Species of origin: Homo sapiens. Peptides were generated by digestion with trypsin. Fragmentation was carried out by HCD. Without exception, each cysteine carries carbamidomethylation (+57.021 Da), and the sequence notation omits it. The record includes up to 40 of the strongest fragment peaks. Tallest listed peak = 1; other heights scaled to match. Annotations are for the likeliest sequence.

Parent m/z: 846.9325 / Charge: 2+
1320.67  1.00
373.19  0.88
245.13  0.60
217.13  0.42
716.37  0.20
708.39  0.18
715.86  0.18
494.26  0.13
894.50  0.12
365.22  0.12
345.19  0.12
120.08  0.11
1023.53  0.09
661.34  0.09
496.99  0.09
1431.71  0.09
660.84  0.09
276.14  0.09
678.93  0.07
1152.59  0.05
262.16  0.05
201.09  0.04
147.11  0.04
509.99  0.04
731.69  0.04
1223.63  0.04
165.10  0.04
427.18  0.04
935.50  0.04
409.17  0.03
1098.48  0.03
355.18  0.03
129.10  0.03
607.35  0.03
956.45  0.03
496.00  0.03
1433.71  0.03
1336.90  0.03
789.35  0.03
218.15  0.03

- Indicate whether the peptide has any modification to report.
  No modifications to list.

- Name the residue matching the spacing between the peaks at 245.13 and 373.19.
  The gap amounts to 128.06; the matching residue is glutamine (Q) at residue mass 128.06.

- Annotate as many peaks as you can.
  {"120.08": "F immonium", "129.10": "y1-H2O", "147.11": "y1", "201.09": "internal AE", "217.13": "a2", "218.15": "y2", "245.13": "b2", "276.14": "internal FQ", "345.19": "a3", "355.18": "b3-H2O", "365.22": "y3", "373.19": "b3", "427.18": "internal PAEE", "494.26": "y4", "607.35": "y5", "660.84": "y12++", "661.34": "y12++ isotope", "708.39": "y6", "715.86": "y13-H2O++", "716.37": "y13-NH3++", "894.50": "y8", "1023.53": "y9", "1152.59": "y10", "1223.63": "y11", "1320.67": "y12", "1431.71": "y13-NH3"}

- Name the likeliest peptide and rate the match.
  PFQPAEESVTLEFAK (99%)

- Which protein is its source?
  RAB6-interacting golgin (GORAB, Q5T7V8), residues 310 to 324.